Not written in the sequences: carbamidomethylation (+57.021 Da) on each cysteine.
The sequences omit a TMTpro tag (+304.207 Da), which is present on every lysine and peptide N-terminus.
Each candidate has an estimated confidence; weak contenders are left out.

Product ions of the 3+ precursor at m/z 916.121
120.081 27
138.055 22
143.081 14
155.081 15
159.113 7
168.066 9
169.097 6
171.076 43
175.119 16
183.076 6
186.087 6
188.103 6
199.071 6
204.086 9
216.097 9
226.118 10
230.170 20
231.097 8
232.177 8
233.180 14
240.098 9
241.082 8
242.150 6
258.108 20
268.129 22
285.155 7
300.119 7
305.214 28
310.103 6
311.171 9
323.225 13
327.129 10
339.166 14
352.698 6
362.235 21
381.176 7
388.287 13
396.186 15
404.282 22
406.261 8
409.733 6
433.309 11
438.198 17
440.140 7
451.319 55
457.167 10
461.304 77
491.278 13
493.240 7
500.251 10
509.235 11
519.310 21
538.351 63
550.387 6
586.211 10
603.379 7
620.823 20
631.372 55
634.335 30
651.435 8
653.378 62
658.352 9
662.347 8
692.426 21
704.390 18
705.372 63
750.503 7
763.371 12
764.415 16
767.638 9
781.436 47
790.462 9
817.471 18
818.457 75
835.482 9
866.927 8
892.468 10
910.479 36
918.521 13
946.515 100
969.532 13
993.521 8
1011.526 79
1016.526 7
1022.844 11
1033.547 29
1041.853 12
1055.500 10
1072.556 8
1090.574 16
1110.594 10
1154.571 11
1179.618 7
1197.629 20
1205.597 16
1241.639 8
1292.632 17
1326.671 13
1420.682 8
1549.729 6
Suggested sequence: VDN(deam)ALQSGN(deam)SQESVTEQDSK
Estimated probability: 98%
Competing matches: none in contention
Share of listed intensity explained: 53%
Bond coverage: 19 of 19
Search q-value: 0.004
Order taken from the database: none
Peak annotations: 188.103 int. QS-CO, 216.097 int. QS, 231.097 int. TE, 240.098 int. QE-H2O, 242.150 int. LQ, 258.108 int. QE, 305.214 cleaved tag, 404.282 b1, 433.309 y1-H2O, 451.319 y1, 519.310 b2, 538.351 y2, 634.335 b3, 653.378 y3, 705.372 b4, 764.415 y4-NH3, 781.436 y4, 790.462 a5, 818.457 b5, 892.468 y5-H2O, 910.479 y5, 918.521 a6, 946.515 b6, 993.521 y6-H2O, 1011.526 y6, 1016.526 b7-NH3, 1033.547 b7, 1072.556 b8-H2O, 1090.574 b8, 1110.594 y7, 1179.618 y8-H2O, 1197.629 y8, 1205.597 b9, 1292.632 b10, 1326.671 y9, 1420.682 b11, 1549.729 b12

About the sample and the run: The sample under study is from Homo sapiens. enzyme=trypsin. Fragmentation: HCD; instrument: Orbitrap Exploris 480.